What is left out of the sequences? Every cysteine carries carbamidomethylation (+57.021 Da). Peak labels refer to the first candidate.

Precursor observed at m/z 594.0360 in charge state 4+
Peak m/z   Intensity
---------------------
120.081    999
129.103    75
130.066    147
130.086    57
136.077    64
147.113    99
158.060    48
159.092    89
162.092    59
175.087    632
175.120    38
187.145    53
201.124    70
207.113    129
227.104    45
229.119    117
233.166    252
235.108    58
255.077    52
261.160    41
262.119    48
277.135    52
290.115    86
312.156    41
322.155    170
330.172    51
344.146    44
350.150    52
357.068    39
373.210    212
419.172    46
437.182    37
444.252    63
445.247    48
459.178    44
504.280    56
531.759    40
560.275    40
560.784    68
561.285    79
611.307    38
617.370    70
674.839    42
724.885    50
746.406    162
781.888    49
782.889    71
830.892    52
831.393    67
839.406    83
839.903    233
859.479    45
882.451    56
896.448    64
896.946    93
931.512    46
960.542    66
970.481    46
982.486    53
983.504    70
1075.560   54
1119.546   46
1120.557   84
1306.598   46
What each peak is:
120.081,immonium F
129.103,y(1)-H2O
130.066,y(2)-NH3++
130.086,y(1)-NH3
147.113,y(1)
159.092,immonium W
207.113,a(2)
235.108,b(2)
344.146,int IDD
373.210,y(3)
419.172,b(3)-H2O
437.182,b(3)
444.252,y(4)
560.275,y(10)++
982.486,y(9)
1119.546,y(10)
Sequences that fit:
  FSW[+15.9949]FIDDVEVHTAQTHAPEK, tentative
Measured neutral mass: 2372.115 Da

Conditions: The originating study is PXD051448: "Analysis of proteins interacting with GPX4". Organism(s): Homo sapiens. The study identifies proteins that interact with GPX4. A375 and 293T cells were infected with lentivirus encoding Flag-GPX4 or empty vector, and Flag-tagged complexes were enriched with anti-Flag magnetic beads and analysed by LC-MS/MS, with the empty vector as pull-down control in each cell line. Digest: trypsin. Precursors were fragmented using HCD; instrument: LTQ Orbitrap.